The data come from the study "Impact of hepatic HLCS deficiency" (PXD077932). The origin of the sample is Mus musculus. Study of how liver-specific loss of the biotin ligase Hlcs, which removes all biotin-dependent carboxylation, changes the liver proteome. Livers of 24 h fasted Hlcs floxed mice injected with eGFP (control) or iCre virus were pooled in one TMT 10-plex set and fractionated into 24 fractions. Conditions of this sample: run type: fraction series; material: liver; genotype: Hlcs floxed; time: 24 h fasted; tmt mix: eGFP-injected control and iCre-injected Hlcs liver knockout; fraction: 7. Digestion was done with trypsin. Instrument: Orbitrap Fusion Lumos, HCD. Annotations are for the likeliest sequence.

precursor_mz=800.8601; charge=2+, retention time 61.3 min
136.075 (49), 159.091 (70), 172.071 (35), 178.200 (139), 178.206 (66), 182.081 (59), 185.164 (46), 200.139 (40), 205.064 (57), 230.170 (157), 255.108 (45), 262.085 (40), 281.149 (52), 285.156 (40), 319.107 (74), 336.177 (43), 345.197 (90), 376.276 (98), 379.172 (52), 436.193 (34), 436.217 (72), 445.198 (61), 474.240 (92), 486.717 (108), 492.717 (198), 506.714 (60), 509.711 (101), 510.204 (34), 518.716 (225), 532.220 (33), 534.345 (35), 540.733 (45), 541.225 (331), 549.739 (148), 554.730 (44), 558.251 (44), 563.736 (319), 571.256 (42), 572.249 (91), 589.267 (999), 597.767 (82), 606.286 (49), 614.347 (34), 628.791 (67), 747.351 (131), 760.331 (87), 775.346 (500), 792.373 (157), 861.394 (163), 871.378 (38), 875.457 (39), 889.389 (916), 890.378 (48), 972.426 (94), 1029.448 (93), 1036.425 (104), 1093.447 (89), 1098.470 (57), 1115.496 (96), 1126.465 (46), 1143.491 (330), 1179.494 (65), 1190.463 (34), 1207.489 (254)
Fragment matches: {"182.081": "y1", "281.149": "y2", "345.197": "b1", "474.240": "b2", "589.267": "b3", "775.346": "b4", "889.389": "b5", "1036.425": "b6", "1093.447": "b7", "1207.489": "b8", "571.256": "b3-18", "871.378": "b5-18", "972.426": "b6-64", "1029.448": "b7-64", "1143.491": "b8-64", "1190.463": "b8-17", "747.351": "a4", "861.394": "a5", "1179.494": "a8", "172.071": "internal-GN", "205.064": "internal-M(ox)G", "262.085": "internal-NM(ox)", "285.156": "internal-GNI", "319.107": "internal-NM(ox)G", "136.075": "immonium Y", "159.091": "immonium W", "230.170": "intact tag"}
Suggested sequence: (tmt)-DEDWNM(ox)GNIVY
Match confidence: 99%
Mods: a TMT 6/10/11-plex tag on the N-terminus and oxidation on M6 | Chemical formula: C67[13C]4H102N15[15N]O24S | Calculated mass: 1599.7078 Da | Precursor mass error: -1.4 ppm | Bonds covered: 10 of 10 | Observed mass: 1599.706 Da | Termini: one end was not made by the enzyme | Order not fixed by the main ion series: none